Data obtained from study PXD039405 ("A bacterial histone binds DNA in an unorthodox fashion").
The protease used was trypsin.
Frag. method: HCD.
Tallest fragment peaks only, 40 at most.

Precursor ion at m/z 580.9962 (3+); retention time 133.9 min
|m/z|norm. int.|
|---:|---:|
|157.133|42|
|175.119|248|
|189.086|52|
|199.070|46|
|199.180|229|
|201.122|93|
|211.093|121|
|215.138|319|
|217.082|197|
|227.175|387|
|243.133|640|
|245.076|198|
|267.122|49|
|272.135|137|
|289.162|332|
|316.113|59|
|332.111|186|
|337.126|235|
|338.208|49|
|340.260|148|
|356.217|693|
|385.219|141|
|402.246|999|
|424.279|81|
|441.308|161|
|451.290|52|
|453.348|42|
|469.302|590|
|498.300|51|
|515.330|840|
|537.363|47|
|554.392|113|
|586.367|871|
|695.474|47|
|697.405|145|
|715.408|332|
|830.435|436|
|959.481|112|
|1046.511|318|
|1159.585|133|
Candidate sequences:
  LELLILSEDEAILNR: 99%
Modifications: none | Chemical formula: C77H133N19O26 | Calculated monoisotopic mass: 1739.9669 Da | Precursor error: -0.1 ppm | Explained intensity: 93% | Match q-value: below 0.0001 | Source protein: HD-GYP domain-containing protein (Bd1762, Q6MM79) | Position in protein: 14-28 | Protein's organism: Bdellovibrio bacteriovorus | Observed mass: 1739.967 Da | Stretches of unproven order: L1-E2
Fragment ions: 175.119 is y1, 289.162 is y2, 402.246 is y3, 515.330 is y4, 586.367 is y5, 715.408 is y6, 830.435 is y7, 959.481 is y8, 1046.511 is y9, 1159.585 is y10, 243.133 is b2, 356.217 is b3, 469.302 is b4, 695.474 is b6, 272.135 is y2-NH3, 385.219 is y3-NH3, 498.300 is y4-NH3, 697.405 is y6-H2O, 338.208 is b3-H2O, 451.290 is b4-H2O, 215.138 is a2, 441.308 is a4, 189.086 is int SE-CO, 199.070 is int SE-H2O, 199.180 is int LL-CO, 201.122 is int LS, 217.082 is int SE, 227.175 is int LL, 245.076 is int ED, 316.113 is int DEA, 332.111 is int SED, 340.260 is int LLI